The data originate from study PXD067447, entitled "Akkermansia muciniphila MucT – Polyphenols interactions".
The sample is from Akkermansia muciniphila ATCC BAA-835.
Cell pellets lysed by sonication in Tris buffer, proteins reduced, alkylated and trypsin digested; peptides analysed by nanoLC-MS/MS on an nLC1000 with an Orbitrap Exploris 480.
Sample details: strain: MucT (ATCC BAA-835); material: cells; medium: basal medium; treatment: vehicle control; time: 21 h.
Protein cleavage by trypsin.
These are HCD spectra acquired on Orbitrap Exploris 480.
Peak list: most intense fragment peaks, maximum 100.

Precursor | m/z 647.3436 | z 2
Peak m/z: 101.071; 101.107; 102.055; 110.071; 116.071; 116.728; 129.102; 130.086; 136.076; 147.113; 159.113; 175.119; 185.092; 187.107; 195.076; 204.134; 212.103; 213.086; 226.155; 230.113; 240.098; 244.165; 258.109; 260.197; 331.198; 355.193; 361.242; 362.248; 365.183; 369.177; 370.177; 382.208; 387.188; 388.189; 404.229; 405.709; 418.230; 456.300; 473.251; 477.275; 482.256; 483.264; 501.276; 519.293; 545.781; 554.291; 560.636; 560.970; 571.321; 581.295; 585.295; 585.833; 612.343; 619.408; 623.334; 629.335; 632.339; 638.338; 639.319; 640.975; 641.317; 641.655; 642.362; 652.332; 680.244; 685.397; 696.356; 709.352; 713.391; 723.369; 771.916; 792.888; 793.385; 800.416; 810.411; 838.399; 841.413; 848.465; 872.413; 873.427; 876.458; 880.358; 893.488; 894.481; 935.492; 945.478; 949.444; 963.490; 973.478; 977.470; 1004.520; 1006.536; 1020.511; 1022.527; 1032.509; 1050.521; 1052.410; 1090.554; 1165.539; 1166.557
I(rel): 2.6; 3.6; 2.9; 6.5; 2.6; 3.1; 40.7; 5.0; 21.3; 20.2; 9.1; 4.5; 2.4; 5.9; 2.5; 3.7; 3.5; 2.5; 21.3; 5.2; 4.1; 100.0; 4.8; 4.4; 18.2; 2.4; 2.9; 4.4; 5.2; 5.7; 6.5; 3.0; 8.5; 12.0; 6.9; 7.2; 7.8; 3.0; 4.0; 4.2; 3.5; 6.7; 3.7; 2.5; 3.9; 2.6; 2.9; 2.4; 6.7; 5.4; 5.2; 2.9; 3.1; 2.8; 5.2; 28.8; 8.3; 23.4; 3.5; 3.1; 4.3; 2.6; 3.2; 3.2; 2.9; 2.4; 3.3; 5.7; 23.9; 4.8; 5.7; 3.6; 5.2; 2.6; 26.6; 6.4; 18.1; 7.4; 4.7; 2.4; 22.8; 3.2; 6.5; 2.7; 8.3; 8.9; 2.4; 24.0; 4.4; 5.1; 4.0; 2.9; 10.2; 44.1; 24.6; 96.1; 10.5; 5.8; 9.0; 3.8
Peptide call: SVIRDAAYSSPK
Probability: 99%
Close rivals: none
Theoretical neutral mass: 1292.6725 Da
Precursor mass error: +0.1 ppm
Backbone bonds with an ion: 9 of 11
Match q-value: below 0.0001
Species: Akkermansia muciniphila
Fragment ions: 101.107 [imm K] | 129.102 [y1-H2O] | 130.086 [y1-NH3] | 136.076 [imm Y] | 147.113 [y1] | 159.113 [a2] | 185.092 [internal-SP] | 187.107 [b2] | 226.155 [y2-H2O] | 244.165 [y2] | 258.109 [internal-DAA] | 331.198 [y3] | 418.230 [y4] | 456.300 [b4] | 482.256 [b9^2+] | 545.781 [y10-NH3^2+] | 554.291 [y10^2+] | 571.321 [b5] | 581.295 [y5] | 638.338 [prec-H2O^2+] | 642.362 [b6] | 652.332 [y6] | 685.397 [a7] | 713.391 [b7] | 723.369 [y7] | 838.399 [y8] | 848.465 [a8] | 876.458 [b8] | 935.492 [a9] | 945.478 [b9-H2O] | 963.490 [b9] | 977.470 [y9-NH3] | 1022.527 [a10] | 1032.509 [b10-H2O] | 1050.521 [b10] | 1090.554 [y10-NH3]